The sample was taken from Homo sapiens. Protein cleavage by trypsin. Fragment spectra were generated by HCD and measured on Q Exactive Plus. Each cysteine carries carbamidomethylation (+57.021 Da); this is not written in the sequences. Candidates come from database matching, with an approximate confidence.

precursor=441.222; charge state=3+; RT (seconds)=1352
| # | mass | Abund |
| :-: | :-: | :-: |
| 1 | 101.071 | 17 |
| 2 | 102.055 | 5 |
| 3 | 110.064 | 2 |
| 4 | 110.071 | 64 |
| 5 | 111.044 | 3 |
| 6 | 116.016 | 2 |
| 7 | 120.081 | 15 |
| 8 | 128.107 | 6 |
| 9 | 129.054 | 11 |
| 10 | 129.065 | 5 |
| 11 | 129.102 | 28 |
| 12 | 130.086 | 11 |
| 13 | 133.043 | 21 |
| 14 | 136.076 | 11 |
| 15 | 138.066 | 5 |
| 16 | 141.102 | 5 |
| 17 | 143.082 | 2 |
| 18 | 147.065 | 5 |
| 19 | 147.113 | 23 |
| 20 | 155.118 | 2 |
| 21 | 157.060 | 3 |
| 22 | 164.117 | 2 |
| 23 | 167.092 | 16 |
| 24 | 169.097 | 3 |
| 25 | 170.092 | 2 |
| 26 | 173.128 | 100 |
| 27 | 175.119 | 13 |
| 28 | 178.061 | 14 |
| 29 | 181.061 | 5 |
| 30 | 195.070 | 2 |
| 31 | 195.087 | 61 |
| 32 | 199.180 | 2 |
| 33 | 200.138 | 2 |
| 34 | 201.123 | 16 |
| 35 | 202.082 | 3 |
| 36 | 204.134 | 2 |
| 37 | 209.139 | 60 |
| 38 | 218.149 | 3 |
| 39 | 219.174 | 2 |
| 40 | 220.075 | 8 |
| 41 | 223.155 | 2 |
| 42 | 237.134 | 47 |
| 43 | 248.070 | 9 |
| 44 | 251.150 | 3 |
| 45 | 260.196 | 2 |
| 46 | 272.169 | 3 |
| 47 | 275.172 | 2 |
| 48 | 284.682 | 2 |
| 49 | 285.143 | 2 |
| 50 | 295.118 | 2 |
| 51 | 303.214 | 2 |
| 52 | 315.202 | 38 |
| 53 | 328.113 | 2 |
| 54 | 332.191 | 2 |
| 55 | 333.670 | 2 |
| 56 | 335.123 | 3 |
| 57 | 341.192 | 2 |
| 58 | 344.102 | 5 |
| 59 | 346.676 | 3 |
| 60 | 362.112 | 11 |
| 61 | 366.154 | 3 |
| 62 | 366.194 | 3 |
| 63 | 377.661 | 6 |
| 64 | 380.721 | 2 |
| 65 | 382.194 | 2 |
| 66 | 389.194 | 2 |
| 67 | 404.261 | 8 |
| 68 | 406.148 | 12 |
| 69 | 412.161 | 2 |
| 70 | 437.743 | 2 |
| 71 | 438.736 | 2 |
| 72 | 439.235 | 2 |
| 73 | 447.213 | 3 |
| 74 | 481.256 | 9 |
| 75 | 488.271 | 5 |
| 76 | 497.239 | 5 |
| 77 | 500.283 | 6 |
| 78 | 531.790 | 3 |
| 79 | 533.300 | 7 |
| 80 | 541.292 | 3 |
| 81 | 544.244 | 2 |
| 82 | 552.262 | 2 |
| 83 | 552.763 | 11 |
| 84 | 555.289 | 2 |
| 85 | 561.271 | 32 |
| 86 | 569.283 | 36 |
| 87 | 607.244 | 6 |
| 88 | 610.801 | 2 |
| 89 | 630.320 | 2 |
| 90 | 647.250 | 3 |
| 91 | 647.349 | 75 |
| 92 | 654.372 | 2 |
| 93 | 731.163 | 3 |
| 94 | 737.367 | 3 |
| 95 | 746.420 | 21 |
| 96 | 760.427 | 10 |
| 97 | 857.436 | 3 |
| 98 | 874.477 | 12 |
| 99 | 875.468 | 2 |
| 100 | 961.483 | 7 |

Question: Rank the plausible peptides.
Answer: TVCSNINETKR - 99%

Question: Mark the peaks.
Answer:
ion	m/z
imm. E	102.06
imm. C(cam)	133.04
a2	173.13
y1	175.12
b2	201.12
y2	303.21
int. CSN-H2O	344.10
int. CSN	362.11
y6(2+)	380.72
y3	404.26
y7(2+)	437.74
y8(2+)	481.26
y4	533.30
y9-H2O(2+)	552.26
y9-NH3(2+)	552.76
y9(2+)	561.27
y10(2+)	610.80
y5-NH3	630.32
y5	647.35
y6	760.43
y7-NH3	857.44
y7	874.48

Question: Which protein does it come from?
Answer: Phosphatidylinositol 3,4,5-trisphosphate-dependent Rac exchanger 1 protein (PREX1, Q8TCU6), residues 232 to 242.

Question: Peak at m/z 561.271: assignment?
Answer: m/z 561.271 is assigned as y9(2+), that is, the last 9 residues (CSNINETKR), charge 2+.

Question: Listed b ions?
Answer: b2.